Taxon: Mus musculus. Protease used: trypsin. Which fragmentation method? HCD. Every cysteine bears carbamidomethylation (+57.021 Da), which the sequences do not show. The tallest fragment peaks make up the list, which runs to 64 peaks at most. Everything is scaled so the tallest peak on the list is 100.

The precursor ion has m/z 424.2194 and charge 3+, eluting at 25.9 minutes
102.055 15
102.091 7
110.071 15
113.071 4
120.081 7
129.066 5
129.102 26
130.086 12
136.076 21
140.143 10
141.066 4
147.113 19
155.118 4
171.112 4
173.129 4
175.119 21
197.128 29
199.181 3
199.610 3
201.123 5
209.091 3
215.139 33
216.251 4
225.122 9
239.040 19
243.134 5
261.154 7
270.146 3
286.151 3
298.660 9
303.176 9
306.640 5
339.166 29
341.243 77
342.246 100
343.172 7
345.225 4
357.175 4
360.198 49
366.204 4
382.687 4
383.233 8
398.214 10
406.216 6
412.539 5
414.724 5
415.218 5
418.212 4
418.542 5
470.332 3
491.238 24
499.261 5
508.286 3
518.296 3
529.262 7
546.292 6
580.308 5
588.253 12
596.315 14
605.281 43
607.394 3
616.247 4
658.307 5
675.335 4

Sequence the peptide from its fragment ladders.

At charge 3+, a precursor m/z of 424.2194 gives a neutral mass of 1269.636 Da.

From a start of water plus a proton (19.018), the y ions read from the C-terminal end:
y1 147.113: +128.095 = K
y 261.154: +114.041 = tentatively N, or G + G
y 398.214: +137.060 = H
y 499.261: +101.047 = T
y 596.315: +97.054 = P
Gap between the last y ion and the whole peptide (MH+): 674.33 = a stretch of undetermined residues

Stepping through the b ions from the N-terminus, beginning from a proton (1.007):
b1 155.118: +154.111 = K with the terminal +26.02
b2 270.146: +115.028 = D
b3 383.233: +113.087 = L/I
b4 546.292: +163.059 = Y
b5 675.335: +129.043 = E

These singly charged ions give only part of the sequence: [Delta:H(2)C(2)]-KDLYEPTH[114.041 Da]K. I and L are not distinguished.

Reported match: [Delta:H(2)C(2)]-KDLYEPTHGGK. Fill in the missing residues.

114.041 = GG (calculated 114.043)
Total: 1269.635 Da calculated, 1269.636 Da from the precursor.

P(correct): 85%
Annotation: y1-H2O (129.10) | imm. Y (136.08) | y1 (147.11) | imm. H (110.07) | imm. E (102.06) | y6 (596.32) | y1-NH3 (130.09) | y4 (398.21) | y6^2+ (298.66) | b3 (383.23) | b4-NH3 (529.26) | y3 (261.15) | b4 (546.29) | p-NH3^3+ (418.54) | y5 (499.26) | b5-NH3 (658.31) | b5 (675.34) | b3-NH3 (366.20) | b1 (155.12) | p-H2O^3+ (418.21) | y4^2+ (199.61) | a4 (518.30) | b2 (270.15)